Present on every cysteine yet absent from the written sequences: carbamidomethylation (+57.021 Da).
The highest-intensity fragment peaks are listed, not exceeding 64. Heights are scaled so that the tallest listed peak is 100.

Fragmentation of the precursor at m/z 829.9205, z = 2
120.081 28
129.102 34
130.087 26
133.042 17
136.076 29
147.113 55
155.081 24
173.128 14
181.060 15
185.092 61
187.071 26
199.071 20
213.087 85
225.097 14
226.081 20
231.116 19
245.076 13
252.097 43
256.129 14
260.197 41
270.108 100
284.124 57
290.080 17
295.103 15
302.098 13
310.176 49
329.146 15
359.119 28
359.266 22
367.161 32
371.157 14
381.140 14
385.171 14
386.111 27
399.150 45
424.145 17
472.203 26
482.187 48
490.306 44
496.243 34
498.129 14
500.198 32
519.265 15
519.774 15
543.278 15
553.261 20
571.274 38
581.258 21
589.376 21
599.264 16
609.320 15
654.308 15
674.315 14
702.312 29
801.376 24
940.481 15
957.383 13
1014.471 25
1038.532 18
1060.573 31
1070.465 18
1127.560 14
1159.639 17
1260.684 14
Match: DPGETVGGDEIVMVIK (confidence 0.99)
PTMs: none
Precursor error: +1.9 ppm
Intensity explained: 64%
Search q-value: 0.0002
Protein: Caspase-14 (CASP14, P31944)
Protein's organism: Homo sapiens
Stretches of unproven order: D1-P2, G7-E10
Peaks accounted for:
129.102 → y1-H2O
130.087 → y1-NH3
147.113 → y1
155.081 → internal PG
185.092 → a2
187.071 → internal GE
213.087 → b2
231.116 → internal VM
245.076 → internal DE
252.097 → b3-H2O
260.197 → y2
270.108 → b3
284.124 → internal PGE
302.098 → internal GDE
329.146 → internal VGGD
359.119 → internal GGDE
359.266 → y3
371.157 → a4
381.140 → b4-H2O
385.171 → internal PGET
399.150 → b4
472.203 → a5
482.187 → b5-H2O
490.306 → y4
500.198 → b5
571.274 → a6
581.258 → b6-H2O
589.376 → y5
599.264 → b6
957.383 → b10
1060.573 → y10
1070.465 → b11
1159.639 → y11
1260.684 → y12

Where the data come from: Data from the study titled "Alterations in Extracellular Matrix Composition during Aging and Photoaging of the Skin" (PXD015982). The sample was sourced from Homo sapiens. The sample: material: skin, inner arm (sun-protected); extract: cellular fraction (NaCl/CHAPS). The digestion used trypsin. Spectrometer: LTQ Orbitrap Velos.